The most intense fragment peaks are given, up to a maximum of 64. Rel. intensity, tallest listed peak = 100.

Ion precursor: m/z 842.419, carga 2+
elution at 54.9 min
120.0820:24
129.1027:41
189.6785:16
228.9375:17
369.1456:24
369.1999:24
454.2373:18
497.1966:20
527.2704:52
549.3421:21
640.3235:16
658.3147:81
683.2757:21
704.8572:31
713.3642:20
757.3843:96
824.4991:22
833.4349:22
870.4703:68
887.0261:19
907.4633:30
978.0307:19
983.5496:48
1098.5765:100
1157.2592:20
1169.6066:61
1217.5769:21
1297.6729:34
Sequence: EEQQADLIVMGTHGR
Assignment confidence: almost certain, 99%
Other possibilities: none close
Molecular formula: C69H114N22O25S
Calculated mass: 1682.8046 Da
Explained intensity: 70%
Backbone bonds with an ion: 10 of 14
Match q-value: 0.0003
From protein: Universal stress protein (C3Y92_03015, A0A4P6HIB7)
Protein positions: 103-117
Observed mass: 1682.823 Da
Order taken from the database: G11-T12, H13-R15
Assigned peaks: 369.1456 -> b3-H2O, 369.1999 -> y3, 497.1966 -> b4-H2O, 527.2704 -> y5, 640.3235 -> y12-H2O 2+, 658.3147 -> y6, 683.2757 -> b6-H2O, 704.8572 -> y13-NH3 2+, 713.3642 -> y13 2+, 757.3843 -> y7, 870.4703 -> y8, 983.5496 -> y9, 1098.5765 -> y10, 1169.6066 -> y11, 1297.6729 -> y12

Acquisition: Conditions of this sample: material: cells; genotype: wild type; treatment: electron donor: methanol; dose: 20 mM; medium: sulfate basal medium with cobalt and vitamin B12; time: mid-exponential phase. Cleavage enzyme: trypsin. MS instrument: Orbitrap Exploris 480 | fragmentation: HCD.